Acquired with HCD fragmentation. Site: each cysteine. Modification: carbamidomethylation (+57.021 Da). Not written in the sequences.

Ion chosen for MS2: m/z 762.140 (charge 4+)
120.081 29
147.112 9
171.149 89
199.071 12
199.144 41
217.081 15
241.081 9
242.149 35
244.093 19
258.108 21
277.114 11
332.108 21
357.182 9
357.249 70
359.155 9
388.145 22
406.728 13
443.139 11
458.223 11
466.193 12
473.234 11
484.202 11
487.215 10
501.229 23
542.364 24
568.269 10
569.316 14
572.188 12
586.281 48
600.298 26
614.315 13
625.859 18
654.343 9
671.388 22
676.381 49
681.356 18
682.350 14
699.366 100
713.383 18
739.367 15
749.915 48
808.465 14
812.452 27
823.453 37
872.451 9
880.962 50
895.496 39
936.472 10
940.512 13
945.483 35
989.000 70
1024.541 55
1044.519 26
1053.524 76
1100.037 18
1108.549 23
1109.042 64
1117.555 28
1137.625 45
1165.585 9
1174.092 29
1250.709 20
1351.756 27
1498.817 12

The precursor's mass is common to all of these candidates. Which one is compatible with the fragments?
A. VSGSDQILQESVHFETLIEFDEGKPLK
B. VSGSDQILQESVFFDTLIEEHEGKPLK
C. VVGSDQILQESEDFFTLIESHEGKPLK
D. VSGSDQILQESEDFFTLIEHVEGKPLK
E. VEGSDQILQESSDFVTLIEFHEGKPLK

C = VVGSDQILQESEDFFTLIESHEGKPLK.

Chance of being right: 99%
Annotated peaks:
* 120.08 = F immonium
* 147.11 = y1
* 171.15 = a2
* 199.07 = int. ES-H2O
* 199.14 = b2
* 217.08 = int. ES
* 242.15 = int. QI
* 244.09 = int. DQ
* 258.11 = int. QE
* 332.11 = int. SED
* 357.25 = y3
* 359.16 = int. VGSD
* 388.15 = int. GSDQ
* 458.22 = b5
* 542.36 = y5
* 568.27 = b6-H2O
* 569.32 = y10++
* 586.28 = b6
* 625.86 = y11++
* 676.38 = y12++
* 681.36 = b7-H2O
* 699.37 = b7
* 749.92 = y13++
* 808.47 = y7
* 812.45 = b8
* 823.45 = y14++
* 872.45 = y15-NH3++
* 880.96 = y15++
* 895.50 = y8
* 936.47 = y16-H2O++
* 940.51 = b9
* 945.48 = y16++
* 989.00 = y17++
* 1024.54 = y9
* 1044.52 = y18-H2O++
* 1053.52 = y18++
* 1108.55 = y19-H2O++
* 1109.04 = y19-NH3++
* 1117.56 = y19++
* 1137.63 = y10
* 1165.59 = y20-NH3++
* 1174.09 = y20++
* 1250.71 = y11
* 1351.76 = y12
* 1498.82 = y13